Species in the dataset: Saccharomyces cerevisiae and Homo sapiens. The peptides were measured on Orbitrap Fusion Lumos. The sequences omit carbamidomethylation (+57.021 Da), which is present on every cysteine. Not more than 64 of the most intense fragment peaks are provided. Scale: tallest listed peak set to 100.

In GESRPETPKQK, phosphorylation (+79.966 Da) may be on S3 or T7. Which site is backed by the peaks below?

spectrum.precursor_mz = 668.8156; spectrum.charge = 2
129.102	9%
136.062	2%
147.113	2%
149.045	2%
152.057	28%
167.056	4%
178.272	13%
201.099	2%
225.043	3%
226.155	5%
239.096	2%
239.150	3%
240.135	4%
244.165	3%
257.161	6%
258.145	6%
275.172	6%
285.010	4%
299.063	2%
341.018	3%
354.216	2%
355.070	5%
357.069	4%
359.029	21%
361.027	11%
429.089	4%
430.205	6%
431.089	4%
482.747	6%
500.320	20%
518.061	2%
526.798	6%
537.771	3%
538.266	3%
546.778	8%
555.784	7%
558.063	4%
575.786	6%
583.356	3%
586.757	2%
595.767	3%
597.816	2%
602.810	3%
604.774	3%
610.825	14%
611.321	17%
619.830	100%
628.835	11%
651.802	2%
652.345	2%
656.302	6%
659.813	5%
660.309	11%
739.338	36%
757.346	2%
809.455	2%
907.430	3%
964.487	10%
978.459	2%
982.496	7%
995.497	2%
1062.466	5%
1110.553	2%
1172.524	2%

The residue carrying it is T7: GESRPET(ph)PKQK. Judged by b4 at 430.205, b6 at 656.302 and y7 at 907.430, the fit is to T7 and not to S3.

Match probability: 0.99
Explained peaks: parent-H3PO4 2+ = 619.830 | b7-H3PO4 = 739.338 | y4 = 500.320 | parent-NH3 2+ = 660.309 | b9-H3PO4 = 964.487 | y1-H2O = 129.102 | b10-H3PO4 2+ = 546.778 | y2-NH3 = 258.145 | y2-H2O = 257.161 | b6 = 656.302 | b4 = 430.205 | y2 = 275.172 | y9-H3PO4 2+ = 526.798 | y9 2+ = 575.786 | b9-H3PO4 2+ = 482.747 | b9 = 1062.466 | parent-H2O 2+ = 659.813 | int PK = 226.155 | y7 = 907.430 | b10 2+ = 595.767 | y5-H3PO4 = 583.356 | y1 = 147.113 | int PKQ = 354.216 | b10-H2O 2+ = 586.757 | y7-H3PO4 = 809.455